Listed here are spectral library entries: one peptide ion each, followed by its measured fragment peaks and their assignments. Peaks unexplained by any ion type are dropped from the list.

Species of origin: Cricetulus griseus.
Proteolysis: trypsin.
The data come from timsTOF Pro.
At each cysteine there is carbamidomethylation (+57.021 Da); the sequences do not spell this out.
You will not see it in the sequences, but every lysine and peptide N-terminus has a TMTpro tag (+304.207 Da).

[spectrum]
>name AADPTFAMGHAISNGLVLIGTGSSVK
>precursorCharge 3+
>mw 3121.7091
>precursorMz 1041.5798
#MZ	Rel. Int.	label
110.0720	161	imm(H)
120.0820	89	imm(F)
451.3240	15	y1+
562.3150	70	b3+
781.4740	33	y5+
873.4360	25	b15++
939.5430	100	y7+
1052.6210	21	y8+
1121.1130	15	b20++
1165.7120	42	y9+
1346.6820	16	a11+
1374.6780	112	b11+
1487.7590	63	b12+
1574.7850	22	b13+
1688.8311	23	b14+
1858.9440	105	b16+
1958.0050	135	b17+
2071.1331	174	b18+
2184.1841	30	b19+
2342.2429	17	b21+
3122.7200	999	prec+
Match confidence: 0.99

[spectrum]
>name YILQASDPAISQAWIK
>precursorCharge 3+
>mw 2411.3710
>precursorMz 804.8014
#MZ	Rel. Int.	label
136.0730	165	imm(Y)
141.1000	590	internal PA-CO
159.0910	414	imm(W)
169.0970	381	internal PA
216.0970	97	internal SQ
313.1860	102	internal LQA
451.3210	463	y1+
468.2760	199	b1+
564.4010	725	y2+
581.3610	643	b2+
694.4440	723	b3+
750.4810	841	y3+
794.5020	81	a4+
821.5180	317	y4+
822.5030	733	b4+
893.5410	401	b5+
949.5740	112	y5+
962.5520	70	b6-H2O+
980.5730	168	b6+
1036.6071	315	y6+
1095.6021	999	b7+
1192.6440	405	b8+
1263.6890	89	b9+
Match confidence: 0.99

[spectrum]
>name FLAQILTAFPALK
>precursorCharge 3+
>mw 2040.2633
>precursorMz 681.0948
#MZ	Rel. Int.	label
120.0790	290	imm(F)
451.3160	207	y1+
537.3710	39	a2+
564.4010	123	y2+
565.3640	409	b2+
636.4020	629	b3+
732.4890	382	y4+
764.4590	999	b4+
877.5460	209	b5+
990.6180	61	b6+
Match confidence: 0.99